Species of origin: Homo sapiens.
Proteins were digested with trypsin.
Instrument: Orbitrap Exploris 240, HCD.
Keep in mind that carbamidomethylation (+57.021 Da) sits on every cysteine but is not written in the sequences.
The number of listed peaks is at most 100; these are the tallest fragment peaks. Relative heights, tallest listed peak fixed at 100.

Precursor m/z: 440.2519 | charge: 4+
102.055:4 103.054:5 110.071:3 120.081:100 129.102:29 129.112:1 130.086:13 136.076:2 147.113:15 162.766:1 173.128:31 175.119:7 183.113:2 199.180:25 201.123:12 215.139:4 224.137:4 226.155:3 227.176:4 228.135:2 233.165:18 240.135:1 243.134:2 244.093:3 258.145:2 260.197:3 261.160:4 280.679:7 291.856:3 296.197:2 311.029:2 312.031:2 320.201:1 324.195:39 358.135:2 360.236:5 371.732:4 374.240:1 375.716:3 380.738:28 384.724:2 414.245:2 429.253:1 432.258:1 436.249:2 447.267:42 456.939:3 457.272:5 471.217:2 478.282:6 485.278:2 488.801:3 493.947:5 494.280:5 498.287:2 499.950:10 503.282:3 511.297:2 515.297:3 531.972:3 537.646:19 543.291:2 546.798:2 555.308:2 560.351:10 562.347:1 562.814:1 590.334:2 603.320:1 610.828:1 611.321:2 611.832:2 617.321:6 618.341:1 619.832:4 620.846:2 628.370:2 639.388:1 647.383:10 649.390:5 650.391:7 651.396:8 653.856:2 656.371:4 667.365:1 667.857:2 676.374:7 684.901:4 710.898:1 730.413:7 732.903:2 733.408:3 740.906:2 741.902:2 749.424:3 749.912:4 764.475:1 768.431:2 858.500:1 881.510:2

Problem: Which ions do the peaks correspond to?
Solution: 147.113 (y1); 260.197 (y2); 374.240 (y3); 503.282 (y4); 617.321 (y5); 730.413 (y6); 858.500 (y7); 478.282 (y8++); 620.846 (y10++); 684.901 (y11++); 456.939 (y11+++); 749.424 (y12++); 499.950 (y12+++); 537.646 (y13+++); 261.160 (b2); 749.912 (b12++); 129.102 (y1-H2O); 130.086 (y1-NH3); 485.278 (y4-H2O); 740.906 (b12-H2O++); 233.165 (a2); 358.135 (int NEN); 414.245 (int EKR); 471.217 (int LNEN); 511.297 (int KREP); 543.291 (int EKRE); 102.055 (imm(E)); 120.081 (imm(F)); 129.112 (imm(R)); 457.272 (y11+++ iso1)

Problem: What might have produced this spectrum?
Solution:
1) FLEKREPKLNENIK [0.99]

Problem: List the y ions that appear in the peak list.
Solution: y1, y2, y3, y4, y5, y6, y7, y8, y10, y11, y12 and y13.